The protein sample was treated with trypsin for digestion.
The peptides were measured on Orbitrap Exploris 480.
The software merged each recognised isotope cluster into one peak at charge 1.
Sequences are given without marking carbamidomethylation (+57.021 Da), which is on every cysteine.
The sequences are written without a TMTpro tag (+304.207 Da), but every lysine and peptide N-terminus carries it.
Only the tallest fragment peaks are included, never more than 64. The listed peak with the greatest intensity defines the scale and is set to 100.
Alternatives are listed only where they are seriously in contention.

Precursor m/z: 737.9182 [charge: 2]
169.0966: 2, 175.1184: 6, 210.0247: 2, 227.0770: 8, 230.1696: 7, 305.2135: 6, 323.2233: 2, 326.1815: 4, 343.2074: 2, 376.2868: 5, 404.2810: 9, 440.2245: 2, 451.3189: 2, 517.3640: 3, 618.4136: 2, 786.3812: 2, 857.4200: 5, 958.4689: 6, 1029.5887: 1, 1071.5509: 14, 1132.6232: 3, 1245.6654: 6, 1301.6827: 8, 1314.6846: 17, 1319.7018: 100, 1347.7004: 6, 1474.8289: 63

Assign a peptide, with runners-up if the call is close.
VLTAGSGQNPAR
Match confidence: 0.99

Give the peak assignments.
175.1184: y1
343.2074: y3
786.3812: y8
857.4200: y9
958.4689: y10
1071.5509: y11
404.2810: b1
517.3640: b2
618.4136: b3
1132.6232: b9
326.1815: y3-NH3
440.2245: y4-NH3
376.2868: a1
1474.8289: precursor
305.2135: tag ion